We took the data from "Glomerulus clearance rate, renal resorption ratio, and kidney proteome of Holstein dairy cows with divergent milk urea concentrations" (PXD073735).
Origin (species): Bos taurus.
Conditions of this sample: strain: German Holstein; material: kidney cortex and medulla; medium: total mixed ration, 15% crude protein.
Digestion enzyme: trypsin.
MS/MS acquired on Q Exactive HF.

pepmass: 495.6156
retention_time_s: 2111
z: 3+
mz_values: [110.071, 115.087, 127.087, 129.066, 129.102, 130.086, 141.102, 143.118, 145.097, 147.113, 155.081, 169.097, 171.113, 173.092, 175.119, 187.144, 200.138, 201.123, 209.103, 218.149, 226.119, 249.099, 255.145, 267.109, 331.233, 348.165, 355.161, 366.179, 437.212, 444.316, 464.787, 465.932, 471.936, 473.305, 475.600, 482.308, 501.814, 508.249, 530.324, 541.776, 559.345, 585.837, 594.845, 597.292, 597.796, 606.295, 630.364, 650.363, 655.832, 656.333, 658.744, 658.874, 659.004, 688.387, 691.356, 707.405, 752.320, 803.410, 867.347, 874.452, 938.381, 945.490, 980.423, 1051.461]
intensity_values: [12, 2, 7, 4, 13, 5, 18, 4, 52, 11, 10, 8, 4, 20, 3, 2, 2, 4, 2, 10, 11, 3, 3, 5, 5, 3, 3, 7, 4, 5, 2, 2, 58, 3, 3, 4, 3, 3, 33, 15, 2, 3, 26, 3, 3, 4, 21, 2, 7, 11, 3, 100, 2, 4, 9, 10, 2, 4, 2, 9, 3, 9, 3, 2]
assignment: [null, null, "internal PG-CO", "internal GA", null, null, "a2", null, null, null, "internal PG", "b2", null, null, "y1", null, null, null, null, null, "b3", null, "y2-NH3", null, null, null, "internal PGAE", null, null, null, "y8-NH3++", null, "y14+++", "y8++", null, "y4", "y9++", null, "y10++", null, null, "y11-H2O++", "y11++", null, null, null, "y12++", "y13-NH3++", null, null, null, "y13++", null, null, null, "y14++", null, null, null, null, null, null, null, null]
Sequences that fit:
* APGAEGGPPLRPLPR (prob. 99%)
Modified residues: none | Elemental formula: C66H109N21O18 | Monoisotopic mass: 1483.8259 Da | Precursor mass error: -0.7 ppm | Explained intensity: 54% | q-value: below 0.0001 | From protein: Cation-independent mannose-6-phosphate receptor (IGF2R, P08169) | Location: 2439-2453 | Neutral mass: 1483.825 Da
Probably co-isolated: TAVEHAADEDILAK (3+, m/z 494.92): y1 147.11, b2 173.09, y2 218.15, y3 331.23, y4 444.32, y5 559.35, y6 688.39, y7 803.41, y8 874.45, y9 945.49